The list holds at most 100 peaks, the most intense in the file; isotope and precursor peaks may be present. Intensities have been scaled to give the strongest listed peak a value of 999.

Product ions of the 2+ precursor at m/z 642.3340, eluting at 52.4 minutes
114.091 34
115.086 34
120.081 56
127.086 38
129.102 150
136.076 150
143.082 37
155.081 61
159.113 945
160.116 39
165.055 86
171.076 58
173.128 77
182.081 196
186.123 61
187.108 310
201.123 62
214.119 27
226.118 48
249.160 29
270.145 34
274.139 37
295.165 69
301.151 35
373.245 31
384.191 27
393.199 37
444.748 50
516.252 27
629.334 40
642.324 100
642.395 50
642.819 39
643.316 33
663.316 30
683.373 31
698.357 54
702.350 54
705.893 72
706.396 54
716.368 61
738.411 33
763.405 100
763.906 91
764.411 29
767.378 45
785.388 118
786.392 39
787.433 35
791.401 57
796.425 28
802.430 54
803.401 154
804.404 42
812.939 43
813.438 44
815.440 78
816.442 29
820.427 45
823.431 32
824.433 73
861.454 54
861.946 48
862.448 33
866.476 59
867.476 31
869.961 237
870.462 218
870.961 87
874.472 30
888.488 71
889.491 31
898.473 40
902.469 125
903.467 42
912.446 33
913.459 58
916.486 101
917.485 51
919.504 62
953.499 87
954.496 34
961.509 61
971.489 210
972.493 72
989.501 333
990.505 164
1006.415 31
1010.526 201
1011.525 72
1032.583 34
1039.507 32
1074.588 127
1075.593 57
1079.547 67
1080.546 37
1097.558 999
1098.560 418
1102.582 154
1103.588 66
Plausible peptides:
#1 SVSGSQRISSIY (confident)
PTMs: none | Molecular formula: C54H90N16O20 | Theoretical neutral mass: 1282.6517 Da | Matched intensity: 59% | Cleavages seen: 10 of 11 | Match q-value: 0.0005 | Neutral mass: 1282.653 Da
Ion assignments: 136.076 Y immonium, 159.113 a_2, 160.116 a_2 isotope, 173.128 int IS-CO, 182.081 y_1, 187.108 b_2, 201.123 int IS, 274.139 b_3, 295.165 y_2, 702.350 b_7, 738.411 y_6, 815.440 b_8, 816.442 b_8 isotope, 866.476 y_7, 867.476 y_7 isotope, 874.472 a_9, 902.469 b_9, 903.467 b_9 isotope, 953.499 y_8, 954.496 y_8 isotope, 961.509 a_10, 971.489 b_10-H2O, 972.493 b_10-H2O isotope, 989.501 b_10, 990.505 b_10 isotope, 1010.526 y_9, 1011.525 y_9 isotope, 1074.588 a_11, 1075.593 a_11 isotope, 1079.547 y_10-H2O, 1080.546 y_10-H2O isotope, 1097.558 y_10, 1098.560 y_10 isotope, 1102.582 b_11, 1103.588 b_11 isotope

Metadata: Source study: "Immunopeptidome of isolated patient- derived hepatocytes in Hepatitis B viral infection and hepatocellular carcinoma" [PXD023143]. The sample material stems from Homo sapiens. The analysis was done without digesting the sample with a protease. Tandem mass spectra were obtained on Orbitrap Fusion Lumos by means of HCD fragmentation.